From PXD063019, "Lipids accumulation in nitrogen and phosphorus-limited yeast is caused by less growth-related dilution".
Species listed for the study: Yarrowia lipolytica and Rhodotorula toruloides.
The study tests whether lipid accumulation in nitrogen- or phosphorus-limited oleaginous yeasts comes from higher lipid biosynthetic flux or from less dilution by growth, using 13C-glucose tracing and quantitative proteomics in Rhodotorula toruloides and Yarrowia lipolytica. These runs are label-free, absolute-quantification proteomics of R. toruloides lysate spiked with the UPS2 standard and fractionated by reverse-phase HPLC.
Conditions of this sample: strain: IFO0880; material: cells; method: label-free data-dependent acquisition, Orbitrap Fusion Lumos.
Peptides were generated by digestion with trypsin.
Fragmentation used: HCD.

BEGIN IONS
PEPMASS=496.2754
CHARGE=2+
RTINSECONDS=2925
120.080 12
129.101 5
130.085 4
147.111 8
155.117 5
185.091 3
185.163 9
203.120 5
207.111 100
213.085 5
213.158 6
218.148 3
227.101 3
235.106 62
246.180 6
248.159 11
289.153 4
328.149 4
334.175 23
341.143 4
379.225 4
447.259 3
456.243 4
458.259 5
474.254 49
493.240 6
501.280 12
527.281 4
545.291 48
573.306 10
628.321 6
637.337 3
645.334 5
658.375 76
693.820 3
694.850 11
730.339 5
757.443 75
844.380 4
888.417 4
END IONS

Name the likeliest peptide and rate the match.
SFVLAPETK (near certain)

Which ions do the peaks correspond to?
120.080 [immonium F], 129.101 [y1-H2O+], 130.085 [y1-NH3+], 147.111 [y1+], 185.163 [VL-CO internal], 207.111 [a2+], 213.158 [VL internal], 227.101 [PE internal], 235.106 [b2+], 248.159 [y2+], 328.149 [PET internal], 334.175 [b3+], 379.225 [y7++], 447.259 [b4+], 456.243 [y4-H2O+], 474.254 [y4+], 527.281 [y5-H2O+], 545.291 [y5+], 658.375 [y6+], 757.443 [y7+]

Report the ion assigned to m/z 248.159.
m/z 248.159 represents y2+, namely the last 2 residues (TK), charge 1+.

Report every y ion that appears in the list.
y1, y2, y4, y5, y6 and y7.

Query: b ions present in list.
b2, b3 and b4.